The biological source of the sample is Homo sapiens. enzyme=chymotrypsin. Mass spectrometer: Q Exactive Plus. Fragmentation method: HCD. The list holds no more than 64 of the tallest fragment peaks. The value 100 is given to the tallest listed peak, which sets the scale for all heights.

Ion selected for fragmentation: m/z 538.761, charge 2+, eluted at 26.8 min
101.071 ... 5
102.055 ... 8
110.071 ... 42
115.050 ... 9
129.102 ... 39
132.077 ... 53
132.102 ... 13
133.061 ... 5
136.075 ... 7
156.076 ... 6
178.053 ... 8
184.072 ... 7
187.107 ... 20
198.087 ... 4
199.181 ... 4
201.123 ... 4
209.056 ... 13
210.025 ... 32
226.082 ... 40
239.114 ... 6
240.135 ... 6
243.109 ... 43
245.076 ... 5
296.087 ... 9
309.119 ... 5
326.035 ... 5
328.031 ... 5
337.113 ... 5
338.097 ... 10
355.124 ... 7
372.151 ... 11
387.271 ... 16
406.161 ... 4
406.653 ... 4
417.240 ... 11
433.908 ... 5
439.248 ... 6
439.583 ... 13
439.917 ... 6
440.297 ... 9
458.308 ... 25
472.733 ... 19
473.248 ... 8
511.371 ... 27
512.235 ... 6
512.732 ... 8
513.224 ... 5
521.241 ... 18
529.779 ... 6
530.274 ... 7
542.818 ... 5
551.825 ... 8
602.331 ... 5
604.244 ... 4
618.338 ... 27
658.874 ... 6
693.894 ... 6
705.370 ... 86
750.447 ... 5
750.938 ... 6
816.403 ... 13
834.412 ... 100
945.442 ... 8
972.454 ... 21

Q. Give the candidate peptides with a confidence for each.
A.
1. NQESC[Carbamidomethyl]ARVL, 99%

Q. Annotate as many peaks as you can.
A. 132.10 (y1), 387.27 (y3), 458.31 (y4), 618.34 (y5), 705.37 (y6), 834.41 (y7), 243.11 (b2), 372.15 (b3), 440.30 (y4-H2O), 816.40 (y7-H2O), 945.44 (y8-NH3), 472.73 (y8-H2O^2), 226.08 (b2-NH3), 355.12 (b3-NH3), 101.07 (imm Q), 102.06 (imm E)